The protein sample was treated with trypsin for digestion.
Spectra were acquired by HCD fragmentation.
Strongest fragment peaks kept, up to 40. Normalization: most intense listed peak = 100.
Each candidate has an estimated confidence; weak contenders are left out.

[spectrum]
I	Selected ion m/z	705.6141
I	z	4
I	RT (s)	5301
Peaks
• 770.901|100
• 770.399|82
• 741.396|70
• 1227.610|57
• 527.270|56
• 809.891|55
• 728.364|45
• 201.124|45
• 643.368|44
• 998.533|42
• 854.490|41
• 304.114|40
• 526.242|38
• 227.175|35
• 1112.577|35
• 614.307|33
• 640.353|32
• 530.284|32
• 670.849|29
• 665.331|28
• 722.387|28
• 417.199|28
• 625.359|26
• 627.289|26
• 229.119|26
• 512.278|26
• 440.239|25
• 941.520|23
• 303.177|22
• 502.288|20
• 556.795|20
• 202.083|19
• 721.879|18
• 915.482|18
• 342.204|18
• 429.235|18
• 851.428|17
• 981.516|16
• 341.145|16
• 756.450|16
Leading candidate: TSDLLLLMSNLYDIDNGSLTLSHQR
P(correct): 99%
Next best: -
Elemental formula: C121H199N33O42S
Theoretical neutral mass: 2818.4171 Da
Precursor error: +3.6 ppm
Matched intensity: 73%
Bond coverage: 18 of 24
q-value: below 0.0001
Identified fragments: 303.177: y2 +QR; 440.239: y3 +H; 527.270: y4 +S; 640.353: y5 +L; 741.396: y6 +T; 854.490: y7 +L; 941.520: y8 +S; 998.533: y9 +G; 1112.577: y10 +N; 556.795: y10 2+; 1227.610: y11 +D; 614.307: y11 2+; 670.849: y12 2+ +I; 728.364: y13 2+ +D; 809.891: y14 2+ +Y; 304.114: b3 +TSD; 417.199: b4 +L; 530.284: b5 +L; 643.368: b6 +L; 756.450: b7 +L; 981.516: y9-NH3; 512.278: b5-H2O; 625.359: b6-H2O; 502.288: a5; 201.124: int(SL); 202.083: int(SN); 227.175: int(LL); 229.119: int(DL); 342.204: int(DLL); 429.235: int(SDLL)